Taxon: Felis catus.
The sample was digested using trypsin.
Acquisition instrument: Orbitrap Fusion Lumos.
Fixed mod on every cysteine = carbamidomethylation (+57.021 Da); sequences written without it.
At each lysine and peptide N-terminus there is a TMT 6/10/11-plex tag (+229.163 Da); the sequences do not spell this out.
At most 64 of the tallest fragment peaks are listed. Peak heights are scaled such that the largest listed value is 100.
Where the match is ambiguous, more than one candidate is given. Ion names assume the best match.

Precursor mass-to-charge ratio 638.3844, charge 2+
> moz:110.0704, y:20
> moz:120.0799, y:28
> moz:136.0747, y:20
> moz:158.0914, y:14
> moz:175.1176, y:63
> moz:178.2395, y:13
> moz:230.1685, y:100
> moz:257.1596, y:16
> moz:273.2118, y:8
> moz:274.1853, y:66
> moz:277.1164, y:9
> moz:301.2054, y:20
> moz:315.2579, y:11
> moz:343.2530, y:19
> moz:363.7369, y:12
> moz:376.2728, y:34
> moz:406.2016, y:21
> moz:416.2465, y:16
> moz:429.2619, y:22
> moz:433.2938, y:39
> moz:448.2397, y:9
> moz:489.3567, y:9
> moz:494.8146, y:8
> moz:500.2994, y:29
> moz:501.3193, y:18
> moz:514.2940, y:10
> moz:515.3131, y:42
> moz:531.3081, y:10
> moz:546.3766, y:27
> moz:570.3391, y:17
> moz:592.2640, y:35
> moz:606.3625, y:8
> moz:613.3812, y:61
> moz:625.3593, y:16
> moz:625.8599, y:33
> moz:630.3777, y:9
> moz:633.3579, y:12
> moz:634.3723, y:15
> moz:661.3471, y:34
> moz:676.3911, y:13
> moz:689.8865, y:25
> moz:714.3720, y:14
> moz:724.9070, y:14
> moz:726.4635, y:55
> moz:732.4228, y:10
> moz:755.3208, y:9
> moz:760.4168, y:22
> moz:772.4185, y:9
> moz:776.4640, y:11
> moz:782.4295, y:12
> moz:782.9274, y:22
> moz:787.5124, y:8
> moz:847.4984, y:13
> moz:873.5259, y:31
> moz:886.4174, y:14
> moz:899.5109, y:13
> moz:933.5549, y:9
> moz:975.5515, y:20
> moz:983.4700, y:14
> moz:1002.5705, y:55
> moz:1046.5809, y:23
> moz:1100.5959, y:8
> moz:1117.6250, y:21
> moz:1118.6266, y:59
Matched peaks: 120.0799 = immonium F | 158.0914 = y1-NH3 | 175.1176 = y1 | 230.1685 = whole tag | 257.1596 = y2-NH3 | 273.2118 = a1 | 274.1853 = y2 | 301.2054 = b1 | 429.2619 = b2 | 500.2994 = b3 | 613.3812 = b4 | 726.4635 = b5 | 776.4640 = y6 | 847.4984 = y7 | 873.5259 = b6 | 975.5515 = y8 | 1002.5705 = b7
Peptide candidates:
1. AQALLFEVR (confidence 0.99)
PTMs: only the fixed ones
Chemical formula: C56[13C]4H99N14[15N]O15
Bonds covered: 8 of 8
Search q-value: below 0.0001
Observed mass: 1274.754 Da
Residues whose order the peaks leave open: none